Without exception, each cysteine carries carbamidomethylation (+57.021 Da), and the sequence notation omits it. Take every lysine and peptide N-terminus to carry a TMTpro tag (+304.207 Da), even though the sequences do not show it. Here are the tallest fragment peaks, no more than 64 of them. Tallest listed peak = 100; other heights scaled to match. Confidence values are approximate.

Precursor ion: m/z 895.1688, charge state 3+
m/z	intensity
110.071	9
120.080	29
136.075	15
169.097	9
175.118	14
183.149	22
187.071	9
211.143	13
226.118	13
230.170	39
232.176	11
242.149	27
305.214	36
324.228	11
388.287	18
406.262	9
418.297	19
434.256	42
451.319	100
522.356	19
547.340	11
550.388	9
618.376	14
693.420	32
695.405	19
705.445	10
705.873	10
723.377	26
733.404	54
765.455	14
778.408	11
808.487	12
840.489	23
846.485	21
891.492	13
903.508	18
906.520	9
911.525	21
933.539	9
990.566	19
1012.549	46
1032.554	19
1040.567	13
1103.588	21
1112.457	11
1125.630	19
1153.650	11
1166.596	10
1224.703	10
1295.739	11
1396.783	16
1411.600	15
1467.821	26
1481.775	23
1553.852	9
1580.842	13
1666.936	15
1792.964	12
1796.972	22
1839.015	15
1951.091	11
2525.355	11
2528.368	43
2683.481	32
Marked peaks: no assignments
Candidates, best first: no peptide assigned

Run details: The sample is from Mus musculus. Sample conditions: material: chondrocytes; extract: total protein (unenriched); fraction: 01. Digested with trypsin. The data come from Orbitrap Fusion Lumos.